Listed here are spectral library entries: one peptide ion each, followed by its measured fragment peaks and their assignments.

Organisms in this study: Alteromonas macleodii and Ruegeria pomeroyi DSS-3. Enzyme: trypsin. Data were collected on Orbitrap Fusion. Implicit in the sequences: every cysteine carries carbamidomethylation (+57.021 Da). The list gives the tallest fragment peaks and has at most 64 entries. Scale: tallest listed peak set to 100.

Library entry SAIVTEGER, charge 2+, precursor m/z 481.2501
(153.066, 8)|(158.092, 15) (y1-NH3)|(159.076, 13) (b2)|(171.076, 10)|(172.108, 5)|(175.119, 39) (y1)|(185.165, 14)|(189.086, 11)|
(191.084, 4)|(199.071, 5)|(202.086, 22)|(203.066, 6)|(213.159, 5)|(215.114, 18)|(217.082, 21)|(220.097, 10)|
(227.138, 6)|(232.140, 52)|(247.107, 95)|(265.118, 87)|(272.160, 20) (b3)|(275.102, 21)|(286.102, 6)|(293.112, 7)|
(304.113, 8)|(325.143, 5)|(330.144, 7)|(346.153, 6)|(348.157, 4)|(358.138, 5)|(361.182, 17) (y3)|(363.180, 26)|
(365.177, 8)|(376.150, 11)|(401.181, 8)|(427.149, 5)|(428.158, 5)|(432.204, 4)|(433.200, 5)|(434.192, 5)|
(450.212, 100)|(452.212, 40)|(453.209, 7)|(453.682, 5)|(490.226, 8) (y4)|(547.230, 9)|(548.229, 13)|(549.224, 7)|
(560.194, 4)|(561.199, 6)|(565.239, 48)|(566.242, 65)|(591.272, 64) (y5)|(623.261, 5)|(648.270, 6)|(649.277, 9)|
(650.270, 7)|(666.286, 42)|(667.288, 86)|(672.328, 4) (y6-H2O)|(677.273, 6)|(690.340, 64) (y6)|(803.424, 18) (y7)|(830.341, 5)
How sure: 0.99

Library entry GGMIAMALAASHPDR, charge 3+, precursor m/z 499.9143
(156.077, 4)|(157.133, 24) (internal IA-CO)|(158.092, 4) (y1-NH3)|(159.076, 5) (internal AS)|(171.113, 4)|(172.115, 6)|(173.128, 4)|(175.090, 35) (internal AM-CO)|
(175.119, 41) (y1)|(185.128, 29) (internal IA)|(186.087, 6)|(187.071, 5)|(199.180, 4)|(201.069, 10)|(201.123, 5)|(203.084, 58) (internal AM)|
(213.086, 4) (internal PD)|(217.136, 22) (internal MI-CO)|(218.096, 6) (a3)|(229.100, 4)|(241.129, 10)|(245.132, 6) (internal MI)|(246.090, 50) (b3)|(251.149, 4)|
(254.150, 4)|(256.165, 14) (internal ALA)|(271.146, 4)|(274.121, 45) (internal AMA)|(290.144, 4) (y2)|(306.147, 6) (y5^2)|(316.169, 19) (internal MIA)|(317.127, 7)|
(327.202, 5) (internal ALAA)|(331.179, 12) (a4)|(341.667, 9) (y6^2)|(343.209, 8)|(345.157, 6)|(354.214, 4)|(359.172, 5) (b4)|(359.211, 7)|
(367.172, 6) (internal AASH)|(370.172, 6) (y3-NH3)|(377.185, 20) (y7^2)|(387.199, 64) (y3)|(402.215, 5)|(433.727, 21) (y8^2)|(458.242, 8)|(469.245, 21) (y9^2)|
(524.258, 20) (y4)|(527.261, 4)|(534.765, 15) (y10^2)|(570.283, 16) (y11^2)|(571.296, 4)|(611.289, 44) (y5)|(665.307, 4)|(682.325, 65) (y6)|
(726.376, 5)|(735.355, 6) (y7-H2O)|(736.345, 5)|(753.362, 100) (y7)|(862.344, 6)|(866.447, 31) (y8)|(937.483, 34) (y9)|(1068.521, 4) (y10)
How sure: 0.99